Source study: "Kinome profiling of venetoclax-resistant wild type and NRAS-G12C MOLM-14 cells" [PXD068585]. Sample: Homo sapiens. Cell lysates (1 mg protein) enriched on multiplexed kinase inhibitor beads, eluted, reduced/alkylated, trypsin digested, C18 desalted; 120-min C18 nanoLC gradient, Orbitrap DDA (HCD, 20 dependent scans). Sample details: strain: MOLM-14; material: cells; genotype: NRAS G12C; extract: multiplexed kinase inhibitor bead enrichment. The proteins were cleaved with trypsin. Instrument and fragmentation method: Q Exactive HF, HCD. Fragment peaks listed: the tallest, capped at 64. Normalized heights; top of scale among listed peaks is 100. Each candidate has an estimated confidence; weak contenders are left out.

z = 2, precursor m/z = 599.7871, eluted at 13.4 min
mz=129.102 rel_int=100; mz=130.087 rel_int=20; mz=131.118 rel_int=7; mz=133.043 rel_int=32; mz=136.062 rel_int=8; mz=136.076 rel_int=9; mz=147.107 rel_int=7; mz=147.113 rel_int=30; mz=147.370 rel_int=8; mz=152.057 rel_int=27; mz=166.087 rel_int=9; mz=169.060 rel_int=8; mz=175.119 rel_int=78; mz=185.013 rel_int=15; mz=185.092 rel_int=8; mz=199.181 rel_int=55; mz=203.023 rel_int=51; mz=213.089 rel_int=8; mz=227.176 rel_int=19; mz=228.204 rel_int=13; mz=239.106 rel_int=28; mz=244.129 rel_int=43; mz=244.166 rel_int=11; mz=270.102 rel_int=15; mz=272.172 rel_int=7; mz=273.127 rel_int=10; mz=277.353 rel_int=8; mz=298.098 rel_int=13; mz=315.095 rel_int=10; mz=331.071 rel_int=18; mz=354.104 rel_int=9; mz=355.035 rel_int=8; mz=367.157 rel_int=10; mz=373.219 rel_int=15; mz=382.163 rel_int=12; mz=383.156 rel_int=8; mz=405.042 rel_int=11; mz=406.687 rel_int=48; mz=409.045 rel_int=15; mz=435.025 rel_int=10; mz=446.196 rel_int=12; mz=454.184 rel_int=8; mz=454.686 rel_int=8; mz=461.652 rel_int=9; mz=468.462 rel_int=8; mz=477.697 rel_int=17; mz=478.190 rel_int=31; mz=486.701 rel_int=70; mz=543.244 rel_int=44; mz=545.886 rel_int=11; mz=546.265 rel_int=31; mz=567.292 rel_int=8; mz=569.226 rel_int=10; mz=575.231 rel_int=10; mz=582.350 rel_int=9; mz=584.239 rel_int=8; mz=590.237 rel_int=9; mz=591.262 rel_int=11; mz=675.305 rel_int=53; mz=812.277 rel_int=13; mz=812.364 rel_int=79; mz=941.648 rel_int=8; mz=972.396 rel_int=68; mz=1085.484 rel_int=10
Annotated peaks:
  175.119 y1 +R
  546.265 y4 +QQD
  675.305 y5 +E
  812.364 y6 +H
  406.687 y6++
  972.396 y7 +C[+57.0215]
  486.701 y7++
  1085.484 y8 +L
  543.244 y8++
  227.176 b2 +IL
  477.697 y7-H2O++
  478.190 y7-NH3++
  199.181 a2
  270.102 int. C[+57.0215]H-CO
  298.098 int. C[+57.0215]H
  133.043 immonium C(cam)
First choice: ILC[+57.0215]HEQQDR [99%]
Molecular formula: C48H79N17O17S; Calculated mass: 1197.5561 Da; Precursor mass error: +3.0 ppm; Matched intensity: 49%; Backbone bonds with an ion: 6 of 8; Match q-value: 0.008; Protein match: Serine/threonine-protein kinase 16 (STK16, O75716); Position in protein: 51-59; Species: Homo sapiens; Order not fixed by the main ion series: Q6-D8